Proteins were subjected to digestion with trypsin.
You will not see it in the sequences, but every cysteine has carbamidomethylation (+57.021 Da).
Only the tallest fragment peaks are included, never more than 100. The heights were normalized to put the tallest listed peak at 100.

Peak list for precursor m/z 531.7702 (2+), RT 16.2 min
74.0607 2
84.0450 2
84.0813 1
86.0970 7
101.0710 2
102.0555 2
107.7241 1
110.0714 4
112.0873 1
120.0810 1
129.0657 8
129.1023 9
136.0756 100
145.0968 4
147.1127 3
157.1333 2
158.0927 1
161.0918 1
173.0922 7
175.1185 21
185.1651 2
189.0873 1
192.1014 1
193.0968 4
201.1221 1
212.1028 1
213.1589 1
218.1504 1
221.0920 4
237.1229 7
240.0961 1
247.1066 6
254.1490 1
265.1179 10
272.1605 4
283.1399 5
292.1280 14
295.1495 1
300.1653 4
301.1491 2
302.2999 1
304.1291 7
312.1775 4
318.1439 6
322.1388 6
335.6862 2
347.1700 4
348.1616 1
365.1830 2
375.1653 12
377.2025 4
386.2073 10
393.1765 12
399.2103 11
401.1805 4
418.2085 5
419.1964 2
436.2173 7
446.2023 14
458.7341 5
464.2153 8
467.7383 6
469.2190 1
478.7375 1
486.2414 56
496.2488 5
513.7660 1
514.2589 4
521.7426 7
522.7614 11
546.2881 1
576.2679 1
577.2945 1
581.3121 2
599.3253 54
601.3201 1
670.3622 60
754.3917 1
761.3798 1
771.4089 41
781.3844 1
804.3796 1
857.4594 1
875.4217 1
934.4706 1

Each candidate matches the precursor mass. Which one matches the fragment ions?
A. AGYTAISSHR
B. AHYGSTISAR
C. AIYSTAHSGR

The answer is A.

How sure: 0.99
Peak identities:
175.1185: y1
312.1775: y2
399.2103: y3
486.2414: y4
599.3253: y5
300.1653: y5++
670.3622: y6
335.6862: y6++
771.4089: y7
386.2073: y7++
934.4706: y8
467.7383: y8++
496.2488: y9++
129.0657: b2
292.1280: b3
393.1765: b4
464.2153: b5
577.2945: b6
158.0927: y1-NH3
295.1495: y2-NH3
469.2190: y4-NH3
581.3121: y5-H2O
754.3917: y7-NH3
377.2025: y7-H2O++
458.7341: y8-H2O++
375.1653: b4-H2O
446.2023: b5-H2O
101.0710: a2
365.1830: a4
436.2173: a5
522.7614: precursor-H2O++
145.0968: int(TA-CO)
173.0922: int(TA)
193.0968: int(GY-CO)
201.1221: int(IS)
221.0920: int(GY)
237.1229: int(YT-CO)
247.1066: int(YT-H2O)
254.1490: int(AIS-H2O)
265.1179: int(YT)
272.1605: int(AIS)
304.1291: int(GYT-H2O)
322.1388: int(GYT)
74.0607: imm. T
86.0970: imm. L/I
110.0714: imm. H
112.0873: imm. R-NH3
136.0756: imm. Y